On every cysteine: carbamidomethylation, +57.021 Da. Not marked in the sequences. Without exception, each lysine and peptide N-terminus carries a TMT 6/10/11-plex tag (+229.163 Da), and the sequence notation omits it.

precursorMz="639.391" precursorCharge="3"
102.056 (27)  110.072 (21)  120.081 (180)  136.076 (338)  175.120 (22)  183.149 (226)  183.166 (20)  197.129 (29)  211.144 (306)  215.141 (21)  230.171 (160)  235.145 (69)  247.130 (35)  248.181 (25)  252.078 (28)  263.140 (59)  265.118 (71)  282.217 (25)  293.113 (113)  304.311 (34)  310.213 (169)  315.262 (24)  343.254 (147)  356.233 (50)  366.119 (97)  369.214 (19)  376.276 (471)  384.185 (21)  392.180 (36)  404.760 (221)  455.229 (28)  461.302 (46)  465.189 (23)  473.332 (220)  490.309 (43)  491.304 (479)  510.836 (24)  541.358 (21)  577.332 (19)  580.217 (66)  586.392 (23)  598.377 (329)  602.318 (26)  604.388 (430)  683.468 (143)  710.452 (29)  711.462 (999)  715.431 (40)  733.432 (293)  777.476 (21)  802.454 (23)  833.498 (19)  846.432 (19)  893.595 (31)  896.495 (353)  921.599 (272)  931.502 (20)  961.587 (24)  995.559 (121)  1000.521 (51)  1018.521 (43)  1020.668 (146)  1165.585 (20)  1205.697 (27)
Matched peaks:
y1 +K	376.276
y2 +D	491.304
y3 +L	604.388
y4 +E	733.432
y5 +Y	896.495
y6 +V	995.559
y8 +PI	1205.697
b1 +L	343.254
b3 +PT	541.358
b4 +G	598.377
b5 +I	711.462
b7 +PI	921.599
b8 +V	1020.668
a1	315.262
a5	683.468
int IP-CO	183.149
int IP	211.144
int VY-CO	235.145
int VY	263.140
int YE-CO	265.118
int YE	293.113
int PIV	310.213
int PTGI	369.214
int VYE	392.180
int PIVYE	602.318
Imm-E	102.056
Imm-Y	136.076
whole tag	230.171
Candidate sequences:
1. LPTGIPIVYELDK - 0.99
PTMs: only the fixed ones
Calculated mass: 1915.1436 Da
Bonds covered: 10 of 12
Protein's organism: Rattus norvegicus
Neutral mass: 1915.151 Da
Specificity: one end was not made by the enzyme
Residues whose order the peaks leave open: P2-T3, P6-I7

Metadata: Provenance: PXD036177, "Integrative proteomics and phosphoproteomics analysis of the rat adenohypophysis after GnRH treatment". Organism of origin: Rattus norvegicus. enzyme=trypsin. The measurements used Q Exactive HF as the mass spectrometer and HCD for fragmentation.